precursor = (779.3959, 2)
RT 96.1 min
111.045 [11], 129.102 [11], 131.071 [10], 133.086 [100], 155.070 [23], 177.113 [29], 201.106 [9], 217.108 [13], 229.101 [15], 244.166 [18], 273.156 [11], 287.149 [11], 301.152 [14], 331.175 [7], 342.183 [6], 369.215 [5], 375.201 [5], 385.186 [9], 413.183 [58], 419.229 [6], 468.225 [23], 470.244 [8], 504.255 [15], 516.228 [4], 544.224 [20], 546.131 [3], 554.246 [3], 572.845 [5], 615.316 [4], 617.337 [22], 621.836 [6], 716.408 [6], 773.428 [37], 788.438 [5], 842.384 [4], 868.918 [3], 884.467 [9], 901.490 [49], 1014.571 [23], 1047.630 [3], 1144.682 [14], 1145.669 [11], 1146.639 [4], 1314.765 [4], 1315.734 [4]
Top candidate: (pyro)-QGFPMIQGVLTNNR, probability 99%
Molecular formula: C68H108N20O20S; Calculated mass: 1556.7769 Da; Precursor error: +0.2 ppm; Share of listed intensity explained: 42%; Cleavages seen: 8 of 13; Protein's organism: Plasmodium falciparum; Precursor neutral mass: 1556.777 Da
Fragment assignments:
* 342.183 = internal PMI
* 385.186 = a4
* 413.183 = b4
* 470.244 = internal PMIQ
* 504.255 = y4
* 516.228 = a5
* 544.224 = b5
* 617.337 = y5
* 621.836 = y11++
* 716.408 = y6
* 773.428 = y7
* 842.384 = b8
* 884.467 = y8-NH3
* 901.490 = y8
* 1014.571 = y9

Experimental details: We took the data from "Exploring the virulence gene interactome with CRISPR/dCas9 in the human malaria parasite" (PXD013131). Sample: Plasmodium falciparum 3D7. Conditions of this sample: strain: 3D7. Digestion: trypsin. The mass spectrometer used was Q Exactive HF-X, with HCD as the fragmentation method.